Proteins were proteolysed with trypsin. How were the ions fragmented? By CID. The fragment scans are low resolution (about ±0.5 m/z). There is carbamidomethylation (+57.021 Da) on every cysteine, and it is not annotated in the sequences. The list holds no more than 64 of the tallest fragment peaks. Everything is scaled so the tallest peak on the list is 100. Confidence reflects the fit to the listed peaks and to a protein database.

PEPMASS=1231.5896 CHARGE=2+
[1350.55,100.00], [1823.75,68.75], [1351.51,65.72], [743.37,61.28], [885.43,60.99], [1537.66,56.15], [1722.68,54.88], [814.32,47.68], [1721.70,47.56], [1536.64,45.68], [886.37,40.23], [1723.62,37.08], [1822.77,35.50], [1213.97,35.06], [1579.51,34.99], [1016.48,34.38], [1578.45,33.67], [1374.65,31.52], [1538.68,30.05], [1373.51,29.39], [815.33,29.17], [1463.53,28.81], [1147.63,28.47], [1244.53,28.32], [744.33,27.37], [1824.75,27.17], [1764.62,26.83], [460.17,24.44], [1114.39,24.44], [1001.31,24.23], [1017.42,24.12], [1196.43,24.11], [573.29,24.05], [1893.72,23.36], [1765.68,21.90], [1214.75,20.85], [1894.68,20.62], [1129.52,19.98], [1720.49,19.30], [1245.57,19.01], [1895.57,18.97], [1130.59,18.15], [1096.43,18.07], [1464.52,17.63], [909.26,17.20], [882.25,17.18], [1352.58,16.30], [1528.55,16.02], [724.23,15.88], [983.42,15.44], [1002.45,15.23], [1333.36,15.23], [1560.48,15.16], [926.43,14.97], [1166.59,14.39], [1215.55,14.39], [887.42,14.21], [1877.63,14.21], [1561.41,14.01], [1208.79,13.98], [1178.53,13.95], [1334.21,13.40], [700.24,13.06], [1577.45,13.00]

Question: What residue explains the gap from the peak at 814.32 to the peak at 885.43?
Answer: Spacing 71.11 -> alanine (A), residue mass 71.04.

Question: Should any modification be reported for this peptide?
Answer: No modifications to list.

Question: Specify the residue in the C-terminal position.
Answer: Lysine [K].

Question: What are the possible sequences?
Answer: YGYNAATGQYEDLMAAGIIDPTK
P(correct): 90%
Alternatives: none

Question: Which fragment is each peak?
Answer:
- 460.17: y4
- 573.29: y5
- 724.23: b7-NH3
- 743.37: y7
- 744.33: y7 iso1
- 814.32: y8
- 815.33: y8 iso1
- 885.43: y9
- 886.37: y9 iso1
- 909.26: b9-NH3
- 926.43: b9
- 983.42: y19++
- 1016.48: y10
- 1017.42: y10 iso1
- 1129.52: y11
- 1244.53: y12
- 1245.57: y12 iso1
- 1333.36: b12
- 1334.21: b12 iso1
- 1373.51: y13
- 1374.65: y13 iso1
- 1536.64: y14
- 1560.48: b14-NH3
- 1561.41: b14-NH3 iso1
- 1577.45: b14
- 1721.70: y16
- 1722.68: y16 iso1
- 1822.77: y17
- 1893.72: y18
- 1894.68: y18 iso1